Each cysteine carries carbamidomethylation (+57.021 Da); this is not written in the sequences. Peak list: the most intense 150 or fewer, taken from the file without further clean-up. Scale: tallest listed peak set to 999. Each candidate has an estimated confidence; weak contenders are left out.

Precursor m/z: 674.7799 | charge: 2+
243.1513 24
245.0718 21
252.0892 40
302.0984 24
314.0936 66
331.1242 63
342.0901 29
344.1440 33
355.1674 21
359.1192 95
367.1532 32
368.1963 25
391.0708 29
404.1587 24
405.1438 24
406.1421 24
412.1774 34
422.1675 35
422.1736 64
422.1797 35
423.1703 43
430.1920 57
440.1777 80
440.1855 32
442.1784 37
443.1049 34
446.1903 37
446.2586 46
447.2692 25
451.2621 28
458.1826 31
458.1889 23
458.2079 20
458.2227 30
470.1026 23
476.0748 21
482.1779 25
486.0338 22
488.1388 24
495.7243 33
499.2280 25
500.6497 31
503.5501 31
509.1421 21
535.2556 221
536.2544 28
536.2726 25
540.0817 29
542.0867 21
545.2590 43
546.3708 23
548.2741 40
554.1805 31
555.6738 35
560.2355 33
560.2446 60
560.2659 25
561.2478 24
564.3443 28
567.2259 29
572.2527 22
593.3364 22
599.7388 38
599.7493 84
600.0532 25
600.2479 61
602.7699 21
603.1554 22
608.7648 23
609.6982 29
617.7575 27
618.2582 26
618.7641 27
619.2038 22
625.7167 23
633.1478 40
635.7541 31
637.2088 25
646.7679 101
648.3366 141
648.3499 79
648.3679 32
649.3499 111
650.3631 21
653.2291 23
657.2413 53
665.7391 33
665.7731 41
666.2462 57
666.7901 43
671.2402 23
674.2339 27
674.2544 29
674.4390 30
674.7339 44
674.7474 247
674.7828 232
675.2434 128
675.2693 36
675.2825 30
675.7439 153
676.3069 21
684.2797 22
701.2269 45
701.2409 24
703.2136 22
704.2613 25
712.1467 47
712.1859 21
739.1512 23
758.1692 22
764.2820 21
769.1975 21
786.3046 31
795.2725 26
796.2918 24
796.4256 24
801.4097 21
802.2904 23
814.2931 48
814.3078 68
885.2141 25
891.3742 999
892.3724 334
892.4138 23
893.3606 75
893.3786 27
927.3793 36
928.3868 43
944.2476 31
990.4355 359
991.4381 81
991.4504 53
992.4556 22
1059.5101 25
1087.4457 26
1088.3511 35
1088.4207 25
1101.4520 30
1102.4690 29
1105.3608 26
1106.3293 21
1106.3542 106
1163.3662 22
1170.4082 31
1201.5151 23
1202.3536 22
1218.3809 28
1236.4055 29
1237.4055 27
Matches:
1. GGDEVY[Phospho]LLCDK - almost certain, 99%
Modifications: phosphorylation on Y6; Monoisotopic mass: 1347.5418 Da; Precursor mass error: +2.6 ppm; Backbone bonds with an ion: 7 of 10; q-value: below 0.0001; Measured neutral mass: 1347.545 Da
Fragment annotation: 422.1675 y(3) | 535.2556 y(4) | 648.3366 y(5) | 891.3742 y(6) | 446.1903 y(6)++ | 990.4355 y(7) | 495.7243 y(7)++ | 560.2446 y(8)++ | 617.7575 y(9)++ | 359.1192 b(4) | 458.1889 b(5) | 701.2269 b(6) | 814.3078 b(7) | 927.3793 b(8) | 404.1587 y(3)-H2O | 405.1438 y(3)-NH3 | 1101.4520 y(8)-H2O | 1102.4690 y(8)-NH3 | 440.1777 b(5)-H2O | 796.2918 b(7)-H2O | 331.1242 a(4) | 430.1920 a(5) | 786.3046 a(7) | 665.7731 precursor-H2O++ | 674.7828 precursor++ | 302.0984 internal GDE | 344.1440 internal DEV | 536.2544 y(4) 13C | 618.2582 y(9)++ 13C | 618.7641 y(9)++ 13C2 | 675.2825 precursor++ 13C | 892.3724 y(6) 13C | 893.3786 y(6) 13C2 | 991.4381 y(7) 13C

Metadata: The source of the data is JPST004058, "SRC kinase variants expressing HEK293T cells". Taxonomy: Homo sapiens. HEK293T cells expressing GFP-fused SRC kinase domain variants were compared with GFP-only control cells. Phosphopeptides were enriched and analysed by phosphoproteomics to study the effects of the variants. Recorded for this sample: strain: HEK293T; material: cell lysate; extract: TiO2 phosphopeptide enrichment. The digesting enzyme was trypsin.